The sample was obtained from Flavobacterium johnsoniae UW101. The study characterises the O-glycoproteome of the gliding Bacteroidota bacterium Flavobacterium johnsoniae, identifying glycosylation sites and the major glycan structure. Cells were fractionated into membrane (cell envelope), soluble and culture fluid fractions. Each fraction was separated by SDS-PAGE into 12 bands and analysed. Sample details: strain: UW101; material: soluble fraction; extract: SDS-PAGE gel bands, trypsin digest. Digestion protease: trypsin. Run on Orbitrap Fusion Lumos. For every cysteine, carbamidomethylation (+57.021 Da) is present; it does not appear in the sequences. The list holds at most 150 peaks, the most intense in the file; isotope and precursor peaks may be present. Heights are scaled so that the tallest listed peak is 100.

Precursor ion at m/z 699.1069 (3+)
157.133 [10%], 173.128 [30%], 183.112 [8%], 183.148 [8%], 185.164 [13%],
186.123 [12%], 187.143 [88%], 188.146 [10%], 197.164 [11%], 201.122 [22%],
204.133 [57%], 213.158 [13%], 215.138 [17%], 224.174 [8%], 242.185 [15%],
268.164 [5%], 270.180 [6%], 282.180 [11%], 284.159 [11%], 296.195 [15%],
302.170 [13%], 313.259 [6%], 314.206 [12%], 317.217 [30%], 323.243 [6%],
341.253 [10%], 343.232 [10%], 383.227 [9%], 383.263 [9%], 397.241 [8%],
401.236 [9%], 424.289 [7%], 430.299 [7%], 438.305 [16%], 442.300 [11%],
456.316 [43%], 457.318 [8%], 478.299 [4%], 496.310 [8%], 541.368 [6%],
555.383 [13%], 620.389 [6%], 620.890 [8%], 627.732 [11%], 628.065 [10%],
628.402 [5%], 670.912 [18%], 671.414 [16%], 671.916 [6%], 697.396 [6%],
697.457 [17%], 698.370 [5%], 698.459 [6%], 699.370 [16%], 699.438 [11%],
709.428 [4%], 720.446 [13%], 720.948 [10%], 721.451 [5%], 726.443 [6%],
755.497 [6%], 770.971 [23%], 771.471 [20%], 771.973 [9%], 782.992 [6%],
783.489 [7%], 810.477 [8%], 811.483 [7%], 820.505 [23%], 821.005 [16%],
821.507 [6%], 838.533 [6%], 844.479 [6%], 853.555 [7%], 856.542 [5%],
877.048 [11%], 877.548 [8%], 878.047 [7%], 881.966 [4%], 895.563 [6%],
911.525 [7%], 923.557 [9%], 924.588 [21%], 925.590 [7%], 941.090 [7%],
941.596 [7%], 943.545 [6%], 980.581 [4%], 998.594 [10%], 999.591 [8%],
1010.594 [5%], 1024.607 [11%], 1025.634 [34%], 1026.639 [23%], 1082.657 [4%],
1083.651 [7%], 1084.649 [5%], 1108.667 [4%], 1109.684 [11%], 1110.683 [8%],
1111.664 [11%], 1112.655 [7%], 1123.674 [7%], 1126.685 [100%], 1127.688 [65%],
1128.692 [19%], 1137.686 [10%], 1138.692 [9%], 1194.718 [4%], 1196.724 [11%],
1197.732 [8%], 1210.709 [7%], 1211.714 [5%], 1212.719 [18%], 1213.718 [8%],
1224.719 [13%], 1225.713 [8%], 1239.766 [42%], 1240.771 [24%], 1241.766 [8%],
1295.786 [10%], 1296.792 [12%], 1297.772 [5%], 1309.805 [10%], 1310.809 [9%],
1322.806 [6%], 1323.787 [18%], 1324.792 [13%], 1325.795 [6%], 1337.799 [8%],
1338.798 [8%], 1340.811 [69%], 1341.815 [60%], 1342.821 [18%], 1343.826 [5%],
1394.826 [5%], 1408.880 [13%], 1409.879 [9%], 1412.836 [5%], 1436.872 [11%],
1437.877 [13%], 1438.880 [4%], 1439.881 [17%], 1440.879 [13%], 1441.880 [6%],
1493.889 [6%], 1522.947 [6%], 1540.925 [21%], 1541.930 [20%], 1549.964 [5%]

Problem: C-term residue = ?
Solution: Lysine, K.

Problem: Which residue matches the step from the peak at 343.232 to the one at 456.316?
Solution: The gap equals 113.084 and corresponds to leucine or isoleucine (L/I), which has a residue mass of 113.084.

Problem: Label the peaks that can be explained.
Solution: 173.128: int. VT-CO, 183.112: int. VT-H2O, 185.164: int. LV-CO, 186.123: y2-H2O, 187.143: a2, 188.146: a2 isotope, 201.122: int. VT, 204.133: y2, 213.158: int. LV, 215.138: b2, 242.185: int. LK, 268.164: int. PGI, 284.159: int. TVT-H2O, 296.195: int. LVT-H2O, 302.170: int. TVT, 314.206: int. LVT, 317.217: y3, 341.253: int. KLV, 343.232: b3, 401.236: int. VTVT, 430.299: y4, 438.305: b4-H2O, 442.300: int. KLVT, 456.316: b4, 457.318: b4 isotope, 555.383: b5, 620.389: y12++, 620.890: y12++ isotope, 627.732: y18+++, 628.065: y18+++ isotope, 628.402: y18+++ 2nd isotope, 670.912: y13++, 671.414: y13++ isotope, 671.916: y13++ 2nd isotope, 697.457: y7, 698.459: y7 isotope, 720.446: y14++, 720.948: y14++ isotope, 721.451: y14++ 2nd isotope, 755.497: b7, 770.971: y15++, 771.471: y15++ isotope, 771.973: y15++ 2nd isotope, 820.505: y16++, 821.005: y16++ isotope, 821.507: y16++ 2nd isotope, 838.533: b8-H2O, 853.555: y8, 856.542: b8, 877.048: y17++, 877.548: y17++ isotope, 878.047: y17++ 2nd isotope, 924.588: y9, 925.590: y9 isotope, 941.090: y18++, 941.596: y18++ isotope, 1025.634: y10, 1026.639: y10 isotope, 1108.667: y11-H2O, 1126.685: y11, 1127.688: y11 isotope, 1128.692: y11 2nd isotope, 1239.766: y12, 1240.771: y12 isotope, 1241.766: y12 2nd isotope, 1322.806: y13-H2O, 1323.787: y13-NH3, 1324.792: y13-NH3 isotope, 1325.795: y13-NH3 2nd isotope, 1340.811: y13, 1341.815: y13 isotope, 1342.821: y13 2nd isotope, 1343.826: y13 3rd isotope, 1439.881: y14, 1440.879: y14 isotope, 1441.880: y14 2nd isotope, 1540.925: y15, 1541.930: y15 isotope

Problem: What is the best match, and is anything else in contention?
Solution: TLKLVTVTITTARPGIIIGK
Est. probability: 99%
Runners-up: nothing close